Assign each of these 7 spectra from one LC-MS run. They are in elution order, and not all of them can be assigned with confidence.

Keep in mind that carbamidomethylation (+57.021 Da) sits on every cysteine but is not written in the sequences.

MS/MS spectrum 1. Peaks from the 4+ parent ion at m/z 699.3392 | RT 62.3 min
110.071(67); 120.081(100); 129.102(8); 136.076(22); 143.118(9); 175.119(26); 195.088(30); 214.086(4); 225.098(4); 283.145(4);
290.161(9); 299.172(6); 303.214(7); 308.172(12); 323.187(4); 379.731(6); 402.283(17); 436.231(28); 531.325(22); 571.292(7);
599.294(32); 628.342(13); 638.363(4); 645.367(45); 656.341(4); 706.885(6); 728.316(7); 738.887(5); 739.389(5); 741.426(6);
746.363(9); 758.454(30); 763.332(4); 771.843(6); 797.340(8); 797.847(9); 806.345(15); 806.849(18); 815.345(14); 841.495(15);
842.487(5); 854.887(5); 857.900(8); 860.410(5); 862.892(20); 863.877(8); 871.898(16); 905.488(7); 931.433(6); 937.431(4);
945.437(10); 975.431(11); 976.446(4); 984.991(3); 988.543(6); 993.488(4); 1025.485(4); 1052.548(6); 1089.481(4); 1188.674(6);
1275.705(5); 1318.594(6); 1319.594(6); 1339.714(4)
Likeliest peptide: HGIQYFNN[+0.9840]NTQHSSLFM[+15.9949]LNEVKR (probable, 85%) or HGIQYFNNN[+0.9840]TQHSSLFM[+15.9949]LNEVKR (outside chance, 10%) or HGIQYFN[+0.9840]NNTQHSSLFM[+15.9949]LNEVKR (outside chance, 5%)
The fragments leave the site open.
Calculated monoisotopic mass: 2793.3293 Da
Bonds covered: 19 of 22
Precursor neutral mass: 2793.328 Da
Peak annotations (first sequence):
110.071 → imm. H
120.081 → imm. F
136.076 → imm. Y
175.119 → y1
195.088 → b2
225.098 → internal HS
290.161 → b3-H2O
299.172 → internal GIQ
303.214 → y2
308.172 → b3
323.187 → y5^2+
379.731 → y6^2+
402.283 → y3
436.231 → b4
531.325 → y4
599.294 → b5
628.342 → y5-NH3
645.367 → y5
706.885 → y12-CH4SO^2+
728.316 → b12^2+
738.887 → y12^2+
739.389 → y12^2+ isotope
741.426 → y6-NH3
746.363 → b6
758.454 → y6
763.332 → b13-NH3^2+
771.843 → b13^2+
806.345 → b14-H2O^2+
806.849 → b14-NH3^2+
841.495 → y7-CH4SO
860.410 → b7
862.892 → b15-H2O^2+
871.898 → b15^2+
905.488 → y7
945.437 → b16^2+
975.431 → b8
1052.548 → y8
1089.481 → b9
1188.674 → y10-CH4SO
1275.705 → y11-CH4SO
1318.594 → b11
1319.594 → b11 isotope
1339.714 → y11

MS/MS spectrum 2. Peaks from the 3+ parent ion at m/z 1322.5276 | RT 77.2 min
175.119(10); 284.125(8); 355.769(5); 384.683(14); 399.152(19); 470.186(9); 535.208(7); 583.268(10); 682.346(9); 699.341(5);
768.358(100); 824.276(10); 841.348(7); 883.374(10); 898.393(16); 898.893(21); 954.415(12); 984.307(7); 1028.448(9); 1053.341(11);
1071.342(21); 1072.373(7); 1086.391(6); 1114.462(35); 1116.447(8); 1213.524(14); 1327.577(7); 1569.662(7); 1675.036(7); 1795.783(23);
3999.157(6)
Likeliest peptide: GD[-18.0106]GWHCECSPGSCGPGLDCVPEGDALVCADPCQAHR (outside chance, 30%) or GDGWHCE[-18.0106]CSPGSCGPGLDCVPEGDALVCADPCQAHR (outside chance, 5%) or another sequence or form (favoured, 65%)
The fragments leave the site open.
Precursor neutral mass: 3964.561 Da
Peak annotations (first sequence):
175.119 → y1
284.125 → internal PEG
384.683 → y6^2+
399.152 → internal PEGD
470.186 → internal PEGDA
535.208 → b5
768.358 → y6
824.276 → b7
841.348 → y15-NH3^2+
883.374 → y7
898.393 → y16^2+
898.893 → y16^2+ isotope
954.415 → y8
984.307 → b8
1053.341 → b9-H2O
1071.342 → b9
1114.462 → y9
1213.524 → y10
1327.577 → y24^2+
1569.662 → y14
1795.783 → y16

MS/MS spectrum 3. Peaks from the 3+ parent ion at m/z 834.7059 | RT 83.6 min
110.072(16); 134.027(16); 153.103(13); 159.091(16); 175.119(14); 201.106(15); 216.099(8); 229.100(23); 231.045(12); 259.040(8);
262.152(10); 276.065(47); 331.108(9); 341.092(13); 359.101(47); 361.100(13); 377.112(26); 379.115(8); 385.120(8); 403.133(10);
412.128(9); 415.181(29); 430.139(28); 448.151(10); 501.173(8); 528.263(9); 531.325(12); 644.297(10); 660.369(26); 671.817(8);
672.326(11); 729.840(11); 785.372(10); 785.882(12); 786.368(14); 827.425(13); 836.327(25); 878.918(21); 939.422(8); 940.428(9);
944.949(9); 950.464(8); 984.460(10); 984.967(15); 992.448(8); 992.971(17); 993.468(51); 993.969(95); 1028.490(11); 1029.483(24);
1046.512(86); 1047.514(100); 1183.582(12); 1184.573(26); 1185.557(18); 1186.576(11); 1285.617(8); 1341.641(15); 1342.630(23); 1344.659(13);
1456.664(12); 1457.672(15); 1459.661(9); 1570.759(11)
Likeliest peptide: CN[+0.9840]TAAPMWLN[+0.9840]GTHPSSDEGIVSR (secure, 99%)
Calculated monoisotopic mass: 2501.0951 Da
Bonds covered: 12 of 22
Precursor neutral mass: 2501.096 Da
Peak annotations:
110.072 → imm. H
159.091 → imm. W
175.119 → y1
259.040 → b2-NH3
262.152 → y2
276.065 → b2
359.101 → b3-H2O
377.112 → b3
415.181 → internal PMW
430.139 → b4-H2O
448.151 → b4
501.173 → b5-H2O
528.263 → internal PMWL
531.325 → y5
660.369 → y6
785.372 → y15^2+
1028.490 → y10-H2O
1029.483 → y10-NH3
1046.512 → y10
1047.514 → y10 isotope
1183.582 → y11
1341.641 → y13
1456.664 → y14
1457.672 → y14 isotope

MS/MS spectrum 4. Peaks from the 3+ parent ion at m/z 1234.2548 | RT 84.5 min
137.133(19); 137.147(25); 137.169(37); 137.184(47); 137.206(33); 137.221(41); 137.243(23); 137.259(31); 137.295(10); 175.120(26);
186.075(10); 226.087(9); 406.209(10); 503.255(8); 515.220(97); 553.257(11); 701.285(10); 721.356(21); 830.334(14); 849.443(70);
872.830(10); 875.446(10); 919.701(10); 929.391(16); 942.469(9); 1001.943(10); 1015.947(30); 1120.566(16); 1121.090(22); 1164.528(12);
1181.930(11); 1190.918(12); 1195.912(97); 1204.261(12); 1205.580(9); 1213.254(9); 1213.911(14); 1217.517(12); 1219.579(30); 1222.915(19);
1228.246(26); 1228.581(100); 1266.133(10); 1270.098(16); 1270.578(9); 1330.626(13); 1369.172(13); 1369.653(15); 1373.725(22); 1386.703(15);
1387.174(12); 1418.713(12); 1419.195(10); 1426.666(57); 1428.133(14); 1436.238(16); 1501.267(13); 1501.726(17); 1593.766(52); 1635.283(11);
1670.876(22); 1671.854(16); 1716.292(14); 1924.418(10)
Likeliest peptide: DRQDGEEVLQCMPVCGRPVTPIAQN[+0.9840]QTTLGSSR (probable, 90%)
Calculated monoisotopic mass: 3699.7403 Da
Bonds covered: 13 of 32
Precursor neutral mass: 3699.743 Da
Peak annotations:
175.120 → y1
406.209 → y4
515.220 → b4
701.285 → b6
830.334 → b7
849.443 → y8
929.391 → b8
1015.947 → b17^2+
1120.566 → y21^2+
1164.528 → b20^2+
1195.912 → y32^3+
1228.246 → precursor-H2O^3+
1228.581 → precursor-NH3^3+
1266.133 → y23^2+
1369.172 → b24^2+
1373.725 → y13
1386.703 → y25^2+
1426.666 → b25^2+
1436.238 → y26^2+
1593.766 → y29^2+
1670.876 → y16

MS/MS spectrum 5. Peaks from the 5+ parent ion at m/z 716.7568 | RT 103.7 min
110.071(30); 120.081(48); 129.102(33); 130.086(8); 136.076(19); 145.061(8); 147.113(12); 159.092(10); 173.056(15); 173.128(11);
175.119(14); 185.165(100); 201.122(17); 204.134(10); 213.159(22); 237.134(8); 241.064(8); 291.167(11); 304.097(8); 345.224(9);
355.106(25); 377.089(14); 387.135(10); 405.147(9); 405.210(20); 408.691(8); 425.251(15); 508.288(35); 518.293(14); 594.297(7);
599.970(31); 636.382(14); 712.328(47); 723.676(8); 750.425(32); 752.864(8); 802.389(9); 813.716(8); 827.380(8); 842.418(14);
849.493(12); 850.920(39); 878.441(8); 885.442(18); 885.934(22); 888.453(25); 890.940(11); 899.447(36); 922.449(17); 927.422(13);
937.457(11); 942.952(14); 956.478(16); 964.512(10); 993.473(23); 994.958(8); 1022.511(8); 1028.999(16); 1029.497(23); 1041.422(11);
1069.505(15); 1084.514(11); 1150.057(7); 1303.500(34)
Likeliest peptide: VIDGMTVVHSIELQATDGHDRPLTN[+0.9840]CSIINSGK as its M+1 isotope (favoured, 80%) or VIDGMTVVHSIELQ[+0.9840]ATDGHDRPLTN[+0.9840]CSIINSGK (outside chance, 10%)
The 1 Da shift has two readings: isotope or deamidation.
Precursor neutral mass: 3578.748 Da (M+1 peak)
Peak annotations (first sequence):
110.071 → imm. H
129.102 → y1-H2O
130.086 → y1-NH3
147.113 → y1
185.165 → a2
204.134 → y2
213.159 → b2
291.167 → y3
304.097 → internal DGM
405.147 → internal DGMT
405.210 → y4
518.293 → y5
878.441 → y8
885.442 → y16^2+
942.952 → y17^2+
993.473 → y9
1028.999 → y19^2+
1029.497 → y19^2+ isotope

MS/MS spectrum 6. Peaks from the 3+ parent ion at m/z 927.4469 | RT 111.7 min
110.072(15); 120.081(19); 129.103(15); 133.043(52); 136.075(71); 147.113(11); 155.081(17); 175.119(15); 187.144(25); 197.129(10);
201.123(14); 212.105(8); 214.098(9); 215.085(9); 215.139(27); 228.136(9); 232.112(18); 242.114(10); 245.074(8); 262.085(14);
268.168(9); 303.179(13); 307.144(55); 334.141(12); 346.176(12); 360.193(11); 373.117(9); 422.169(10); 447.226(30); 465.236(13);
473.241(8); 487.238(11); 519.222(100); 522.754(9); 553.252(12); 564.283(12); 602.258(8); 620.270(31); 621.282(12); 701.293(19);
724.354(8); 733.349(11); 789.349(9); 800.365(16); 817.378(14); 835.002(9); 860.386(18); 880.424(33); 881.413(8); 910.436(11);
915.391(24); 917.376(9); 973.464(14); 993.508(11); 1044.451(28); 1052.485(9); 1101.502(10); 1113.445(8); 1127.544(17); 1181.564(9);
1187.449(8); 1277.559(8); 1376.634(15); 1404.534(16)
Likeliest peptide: ITYSIVQTNCSKEN[+0.9840]FLFLTPDCK as its M+1 isotope (uncertain, 55%) or ITYSIVQ[+0.9840]TNCSKENFLFLTPDCK as its M+1 isotope (outside chance, 20%) or ITYSIVQTN[+0.9840]CSKEN[+0.9840]FLFLTPDCK (outside chance, 10%) or another sequence or form (outside chance, 15%)
Precursor neutral mass: 2779.319 Da (M+1 peak)
Peak annotations (first sequence):
120.081 → imm. F
129.103 → y1-H2O
133.043 → imm. C(cam)
136.075 → imm. Y
147.113 → y1
187.144 → a2
197.129 → b2-H2O
201.123 → internal SI
215.139 → b2
228.136 → internal VQ
307.144 → y2
360.193 → b3-H2O
373.117 → internal PDC
422.169 → y3
447.226 → b4-H2O
465.236 → b4
519.222 → y4
602.258 → y5-H2O
620.270 → y5
733.349 → y6
880.424 → y7
993.508 → y8

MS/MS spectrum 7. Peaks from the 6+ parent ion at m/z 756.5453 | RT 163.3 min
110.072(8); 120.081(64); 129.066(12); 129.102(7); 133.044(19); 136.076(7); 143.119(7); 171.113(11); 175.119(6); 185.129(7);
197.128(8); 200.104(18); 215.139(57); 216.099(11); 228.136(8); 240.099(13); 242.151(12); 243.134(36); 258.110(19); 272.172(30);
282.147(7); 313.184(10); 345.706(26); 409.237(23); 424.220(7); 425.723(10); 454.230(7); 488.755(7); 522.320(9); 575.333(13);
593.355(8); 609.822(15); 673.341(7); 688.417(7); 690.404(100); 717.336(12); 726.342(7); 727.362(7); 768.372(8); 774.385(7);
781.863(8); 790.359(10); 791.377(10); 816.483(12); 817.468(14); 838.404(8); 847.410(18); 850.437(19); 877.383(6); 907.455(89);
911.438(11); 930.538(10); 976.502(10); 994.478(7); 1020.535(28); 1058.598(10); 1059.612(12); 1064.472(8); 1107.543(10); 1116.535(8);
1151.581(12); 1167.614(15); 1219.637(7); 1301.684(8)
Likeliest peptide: LEPVHLQLQCMSQEQLAQVAAN[+0.9840]ATKEFTEAFLGCPAIHPR (favoured, 80%) or another sequence or form (outside chance, 20%)
Precursor neutral mass: 4533.228 Da
Peak annotations:
110.072 → imm. H
120.081 → imm. F
133.044 → imm. C(cam)
143.119 → internal VA-CO
171.113 → internal VA
175.119 → y1
185.129 → internal LA
197.128 → internal PV
200.104 → internal AQ
215.139 → a2
216.099 → internal SQ
228.136 → internal QV
240.099 → internal QE-H2O
242.151 → internal LQ
243.134 → b2
258.110 → internal QE
272.172 → y2
345.706 → y6^2+
409.237 → y3
425.723 → y7^2+
454.230 → y8^2+
522.320 → y4
575.333 → internal PVHLQ
593.355 → y5
609.822 → b10^2+
688.417 → internal PVHLQL
690.404 → y6
774.385 → b13-NH3^2+
817.468 → b7
838.404 → b14-H2O^2+
847.410 → b14^2+
850.437 → y7
907.455 → y8
911.438 → b15^2+
930.538 → b8
994.478 → b17-H2O^2+
1020.535 → y9
1058.598 → b9
1107.543 → y20-NH3^2+
1151.581 → y21^2+
1167.614 → y10

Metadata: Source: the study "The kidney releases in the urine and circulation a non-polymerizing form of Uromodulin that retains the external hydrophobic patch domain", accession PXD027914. Taxonomy: Homo sapiens. Conditions of this sample: material: urine; method: Orbitrap Exploris 480, FAIMS 3 compensation voltages, 180 min gradient. The protease used was trypsin. The technique used to fragment the peptides was HCD.